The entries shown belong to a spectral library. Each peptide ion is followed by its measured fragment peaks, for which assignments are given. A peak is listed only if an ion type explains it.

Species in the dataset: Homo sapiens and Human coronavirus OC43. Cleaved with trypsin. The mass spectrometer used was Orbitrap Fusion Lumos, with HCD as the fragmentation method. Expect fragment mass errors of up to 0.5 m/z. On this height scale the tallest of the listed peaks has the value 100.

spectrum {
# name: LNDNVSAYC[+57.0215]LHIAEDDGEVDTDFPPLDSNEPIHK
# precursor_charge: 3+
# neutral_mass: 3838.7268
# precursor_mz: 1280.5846
mass,I %,annotation
228.15,6,b2
284.17,9,y2
343.19,5,b3
440.19,10,b4-NH3
494.38,23,y4
495.36,7,y4 isotope
556.40,13,b5
557.24,6,b5 isotope
575.46,7,y10++
624.20,100,y11++
697.39,10,y12++ or b7-NH3
824.28,16,y7
825.28,10,y7 isotope
939.45,9,y8
1149.54,23,y10
1220.39,5,y22++
1246.54,54,y11
1393.69,15,y12
1609.85,5,y14
1610.80,6,y14 isotope
1724.75,7,y15
1725.81,7,y15 isotope
}
ID confidence: 99%

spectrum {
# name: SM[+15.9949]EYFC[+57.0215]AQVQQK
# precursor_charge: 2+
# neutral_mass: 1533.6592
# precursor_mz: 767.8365
mass,I %,annotation
130.00,3,y1-NH3
136.05,7,Y immonium
147.10,4,y1
235.11,21,b2
257.25,4,y2-H2O
258.19,5,y2-NH3
275.16,4,y2
346.16,2,b3-H2O
364.12,18,b3
385.29,6,y3-H2O
386.26,9,y3-NH3
403.27,7,y3
404.20,2,y3 isotope
499.19,4,a4
502.26,9,y4
509.15,17,b4-H2O
527.14,100,b4
528.08,9,b4 isotope
613.19,4,y5-NH3
630.20,4,y5
701.31,7,y6
861.32,10,y7
1008.31,10,y8
1171.43,4,y9
1300.52,3,y10
}
ID confidence: 99%

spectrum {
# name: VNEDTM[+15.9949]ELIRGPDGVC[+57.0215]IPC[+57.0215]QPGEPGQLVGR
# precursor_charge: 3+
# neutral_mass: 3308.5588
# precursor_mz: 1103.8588
mass,I %,annotation
214.14,12,b2 or y2-H2O
232.19,14,y2
689.18,10,b6-NH3
698.07,63,y13++
726.37,84,y7
727.34,39,y7 isotope
754.31,9,y14++
821.79,14,b15++
855.29,14,y8
1009.42,98,y10
1120.46,8,y11-NH3
1125.37,15,y21++
1137.44,10,y11
1138.44,9,y11 isotope
1181.81,9,y22++
1217.57,13,b10
1274.38,8,b11
1297.65,12,y12
1394.70,100,y13
1486.64,10,b13
1487.64,9,b13 isotope
1642.72,9,b15
1643.79,10,b15 isotope
1915.74,15,b17
}
ID confidence: 99%

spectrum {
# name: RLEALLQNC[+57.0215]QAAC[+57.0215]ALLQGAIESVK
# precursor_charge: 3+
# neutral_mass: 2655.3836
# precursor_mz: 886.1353
mass,I %,annotation
470.06,38,b4 or b8++
549.92,33,b9++
565.28,41,b5-H2O
575.26,30,y5
583.24,54,b5
649.22,59,b11++
685.00,43,b12++
696.27,80,b6
703.30,100,y7
704.33,45,y7 isotope
806.31,53,b7-H2O
814.33,39,y8-NH3
824.29,58,b7
825.26,34,b7 isotope
831.37,62,y8
832.49,38,y8 isotope
938.43,50,b8
939.56,32,b8 isotope
1057.43,41,y10
1098.53,30,b9
1128.69,46,y11
1129.81,37,y11 isotope
1288.66,35,y12
1359.71,42,y13
1360.72,32,y13 isotope
}
ID confidence: 99%

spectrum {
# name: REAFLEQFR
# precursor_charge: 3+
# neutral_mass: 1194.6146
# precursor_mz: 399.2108
mass,I %,annotation
120.01,55,F immonium
175.09,72,y1
286.04,18,b2
309.11,7,b5++
322.14,20,y2
329.18,12,a3
357.15,40,b3
358.15,7,b3 isotope
433.19,13,y3-NH3
450.18,42,y3
451.12,7,y3 isotope
504.25,100,b4
505.27,18,b4 isotope
579.25,62,y4
580.26,17,y4 isotope
617.31,23,b5
618.25,9,b5 isotope
692.35,11,y5
}
ID confidence: 99%